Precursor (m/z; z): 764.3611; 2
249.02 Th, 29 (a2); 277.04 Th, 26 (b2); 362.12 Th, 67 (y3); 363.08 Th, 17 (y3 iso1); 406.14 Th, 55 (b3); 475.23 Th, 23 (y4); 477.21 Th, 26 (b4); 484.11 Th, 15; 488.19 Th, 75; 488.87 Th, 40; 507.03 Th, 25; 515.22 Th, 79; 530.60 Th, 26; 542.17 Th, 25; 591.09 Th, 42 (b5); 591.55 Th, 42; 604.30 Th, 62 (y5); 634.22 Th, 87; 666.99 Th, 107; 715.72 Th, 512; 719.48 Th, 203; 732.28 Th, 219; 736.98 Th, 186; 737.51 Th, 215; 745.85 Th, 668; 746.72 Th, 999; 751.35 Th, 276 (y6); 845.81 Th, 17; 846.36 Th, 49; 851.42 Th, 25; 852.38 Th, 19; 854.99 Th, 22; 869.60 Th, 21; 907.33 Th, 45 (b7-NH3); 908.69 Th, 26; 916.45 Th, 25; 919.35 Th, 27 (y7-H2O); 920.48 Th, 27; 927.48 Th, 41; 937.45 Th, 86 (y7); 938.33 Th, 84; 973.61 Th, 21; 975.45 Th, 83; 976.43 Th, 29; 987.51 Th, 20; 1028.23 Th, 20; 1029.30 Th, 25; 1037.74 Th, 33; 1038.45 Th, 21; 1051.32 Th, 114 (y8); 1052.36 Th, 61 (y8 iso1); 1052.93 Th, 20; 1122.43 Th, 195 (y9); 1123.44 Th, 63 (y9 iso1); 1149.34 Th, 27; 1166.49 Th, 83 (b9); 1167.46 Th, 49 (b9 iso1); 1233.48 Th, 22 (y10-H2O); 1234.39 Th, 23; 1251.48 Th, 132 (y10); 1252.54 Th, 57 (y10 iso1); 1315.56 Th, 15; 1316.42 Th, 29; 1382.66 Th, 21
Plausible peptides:
1. LYEANWM[+15.9949]ELSQK (0.99)
Formula: C68H102N16O22S
Calculated monoisotopic mass: 1526.7075 Da
Matched intensity: 27%
Backbone bonds with an ion: 8 of 11
Organism: Saccharomyces cerevisiae
Precursor neutral mass: 1526.708 Da

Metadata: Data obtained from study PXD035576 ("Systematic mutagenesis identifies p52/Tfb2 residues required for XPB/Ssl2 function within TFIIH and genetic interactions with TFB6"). Sample: Saccharomyces cerevisiae. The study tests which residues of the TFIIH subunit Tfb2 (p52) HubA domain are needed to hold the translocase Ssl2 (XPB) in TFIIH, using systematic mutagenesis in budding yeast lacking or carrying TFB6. Sample conditions: material: Rad3-protein A immunoprecipitate (TFIIH) from whole-cell extract; medium: CSM minus leucine; extract: IgG pull-down, TEV elution, trypsin digest. Proteins were subjected to digestion with trypsin. Data acquired on Orbitrap Eclipse. Fragment masses are of low resolution, good to about 0.5 m/z.